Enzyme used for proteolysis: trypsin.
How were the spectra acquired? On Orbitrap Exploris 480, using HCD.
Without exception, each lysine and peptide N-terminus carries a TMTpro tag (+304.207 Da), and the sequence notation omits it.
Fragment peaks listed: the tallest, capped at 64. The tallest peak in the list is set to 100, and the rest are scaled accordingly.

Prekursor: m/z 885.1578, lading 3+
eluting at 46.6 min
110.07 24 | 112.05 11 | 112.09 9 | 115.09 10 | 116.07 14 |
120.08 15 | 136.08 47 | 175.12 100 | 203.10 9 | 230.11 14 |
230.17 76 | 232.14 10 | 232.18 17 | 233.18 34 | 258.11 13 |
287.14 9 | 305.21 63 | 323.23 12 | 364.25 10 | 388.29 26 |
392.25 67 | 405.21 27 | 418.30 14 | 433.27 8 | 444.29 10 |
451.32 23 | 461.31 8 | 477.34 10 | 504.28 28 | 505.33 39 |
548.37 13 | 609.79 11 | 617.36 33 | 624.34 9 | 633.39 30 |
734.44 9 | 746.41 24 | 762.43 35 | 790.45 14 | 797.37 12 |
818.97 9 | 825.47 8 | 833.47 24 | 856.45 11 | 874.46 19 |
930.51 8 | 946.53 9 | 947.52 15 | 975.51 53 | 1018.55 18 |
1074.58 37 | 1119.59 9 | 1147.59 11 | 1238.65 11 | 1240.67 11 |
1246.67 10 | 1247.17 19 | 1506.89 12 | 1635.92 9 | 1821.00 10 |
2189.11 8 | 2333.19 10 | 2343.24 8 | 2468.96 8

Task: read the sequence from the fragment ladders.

The 3+ precursor at m/z 885.1578 corresponds to a neutral mass of 2652.452 Da.

The y-ion series, read from the C-terminus, with a start of 19.018 (water plus a proton):
y1 175.12: +156.10 = R
y3 405.21: +230.09 = a gap that may be E + T, or M + V (this step gives no order)
y4 504.28: +99.07 = V
y5 617.36: +113.08 = L/I
y6 746.41: +129.05 = E
y7 874.46: +128.05 = Q
y8 975.51: +101.05 = T
y9 1074.58: +99.07 = V
y10 1506.89: +432.31 = K(+304.21)
y11 1635.92: +129.03 = E
y13 1821.00: +185.08 = a gap that may be A + N, or G + Q (this step gives no order)
Gap from the last y ion to MH+: 832.46 = a gap of unknown composition

From a start of one proton (1.007), the b ions read from the N-terminal end:
b1 392.25: +391.24 = S with the terminal +304.21
b2 505.33: +113.08 = L/I
b3 633.39: +128.06 = Q
b4 762.43: +129.04 = E
b5 833.47: +71.04 = A
b6 947.52: +114.05 = N
b7 1018.55: +71.03 = A
b8 1147.59: +129.04 = E

These singly charged ions give only part of the sequence: SLQEANAEKVTQELV[230.09]R. L = Leu or Ile.

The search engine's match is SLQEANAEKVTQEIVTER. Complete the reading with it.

230.09 Da is TE, whose residues add up to 230.090.
Total: 2652.458 Da calculated, 2652.452 Da from the precursor.

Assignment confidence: very strong
Peak identities: 175.12 = y1 | 392.25 = b1 | 305.21 = whole tag | 975.51 = y8 | 505.33 = b2 | 1074.58 = y9 | 762.43 = b4 | 617.36 = y5 | 633.39 = b3 | 504.28 = y4 | 405.21 = y3 | 746.41 = y6 | 833.47 = b5 | 874.46 = y7 | 1018.55 = b7 | 947.52 = b6 | 230.11 = internal TQ | 790.45 = b9^2+ | 258.11 = internal QE | 1506.89 = y10 | 856.45 = y7-H2O | 1147.59 = b8 | 477.34 = a2 | 1821.00 = y13 | 364.25 = a1 | 112.09 = imm R-NH3 | 1635.92 = y11 | 287.14 = y2-NH3 | 734.44 = a4 | 946.53 = y14^2+ | 1119.59 = a8